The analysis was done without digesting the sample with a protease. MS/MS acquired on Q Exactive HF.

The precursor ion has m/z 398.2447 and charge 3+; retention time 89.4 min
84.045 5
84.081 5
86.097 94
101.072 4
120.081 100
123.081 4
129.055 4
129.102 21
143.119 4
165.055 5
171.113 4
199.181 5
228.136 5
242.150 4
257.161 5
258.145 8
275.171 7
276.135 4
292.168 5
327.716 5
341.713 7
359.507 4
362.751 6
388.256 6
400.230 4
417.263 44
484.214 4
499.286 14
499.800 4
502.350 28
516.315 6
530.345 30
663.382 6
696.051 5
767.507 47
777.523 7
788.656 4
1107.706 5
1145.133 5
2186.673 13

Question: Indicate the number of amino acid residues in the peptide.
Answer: It has 9 residues.

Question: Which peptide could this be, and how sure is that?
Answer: RLFLFQIQK (very strong, 99%)

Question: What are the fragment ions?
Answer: 84.045: imm Q-NH3 | 84.081: imm K-NH3 | 86.097: imm L/I | 101.072: imm Q | 120.081: imm F | 129.102: y1-H2O | 242.150: internal QI | 257.161: b4-NH3^2 | 258.145: y2-NH3 | 275.171: y2 | 276.135: internal FQ | 388.256: y3 | 400.230: b3-NH3 | 417.263: b3 | 499.286: y4-NH3 | 502.350: a4 | 516.315: y4 | 530.345: b4 | 663.382: y5